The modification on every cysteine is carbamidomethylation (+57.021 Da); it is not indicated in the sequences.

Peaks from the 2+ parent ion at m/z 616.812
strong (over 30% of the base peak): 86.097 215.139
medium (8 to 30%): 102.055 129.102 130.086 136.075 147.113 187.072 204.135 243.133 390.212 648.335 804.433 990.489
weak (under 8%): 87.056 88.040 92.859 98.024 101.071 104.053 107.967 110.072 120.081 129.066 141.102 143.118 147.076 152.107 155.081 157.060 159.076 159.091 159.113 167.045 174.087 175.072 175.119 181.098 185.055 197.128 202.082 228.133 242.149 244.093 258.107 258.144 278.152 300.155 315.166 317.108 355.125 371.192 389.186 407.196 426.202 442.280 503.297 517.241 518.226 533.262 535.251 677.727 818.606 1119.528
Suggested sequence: LEGEGVLQEMK
Confidence in the match: 99%
Molecular formula: C52H89N13O19S; Calculated mass: 1231.6118 Da; Share of listed intensity explained: 69%; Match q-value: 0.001; Measured neutral mass: 1231.609 Da
Explained peaks: 86.097 imm L/I | 101.071 imm Q | 102.055 imm E | 104.053 imm M | 129.102 y1-H2O | 130.086 y1-NH3 | 147.113 y1 | 159.076 internal EG-CO | 187.072 internal EG | 215.139 a2 | 242.149 internal LQ | 243.133 b2 | 244.093 internal GEG | 258.107 internal QE | 278.152 y2 | 300.155 b3 | 371.192 internal LQE | 389.186 y3-H2O | 407.196 y3 | 517.241 y4-H2O | 518.226 y4-NH3 | 535.251 y4 | 648.335 y5 | 804.433 y7 | 990.489 y9 | 1119.528 y10

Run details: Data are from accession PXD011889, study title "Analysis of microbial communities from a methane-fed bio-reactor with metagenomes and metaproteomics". Sample conditions: organism: bioreactor microbial community (Methylocystis, Pseudoxanthomonas, Meiothermus); treatment: methane with selenate as electron acceptor. Digestion enzyme: trypsin. The fragmentation method was HCD, and the measurements were made on Q Exactive Plus.